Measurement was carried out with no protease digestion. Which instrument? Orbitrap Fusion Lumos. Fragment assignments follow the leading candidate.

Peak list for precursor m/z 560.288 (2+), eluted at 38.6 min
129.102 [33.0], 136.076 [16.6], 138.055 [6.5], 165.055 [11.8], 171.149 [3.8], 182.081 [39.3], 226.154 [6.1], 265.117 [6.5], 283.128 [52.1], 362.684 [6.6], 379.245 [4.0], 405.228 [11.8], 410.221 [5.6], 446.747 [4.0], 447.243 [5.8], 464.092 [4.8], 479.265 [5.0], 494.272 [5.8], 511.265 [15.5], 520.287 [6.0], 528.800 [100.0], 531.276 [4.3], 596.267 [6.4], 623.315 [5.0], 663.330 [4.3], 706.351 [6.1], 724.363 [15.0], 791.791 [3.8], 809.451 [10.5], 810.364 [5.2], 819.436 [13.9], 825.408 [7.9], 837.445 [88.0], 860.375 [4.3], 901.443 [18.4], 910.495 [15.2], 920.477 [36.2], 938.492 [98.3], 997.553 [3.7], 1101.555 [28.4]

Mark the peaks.
136.076 = imm. Y; 182.081 = y1; 265.117 = y2-H2O; 283.128 = y2; 362.684 = b6++; 379.245 = b3; 410.221 = b7-H2O++; 494.272 = b4; 623.315 = b5; 706.351 = b6-H2O; 724.363 = b6; 809.451 = a7; 819.436 = b7-H2O; 837.445 = b7; 860.375 = y7-H2O; 910.495 = a8; 920.477 = b8-H2O; 938.492 = b8

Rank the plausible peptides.
#1 KLHDETLTY (0.99)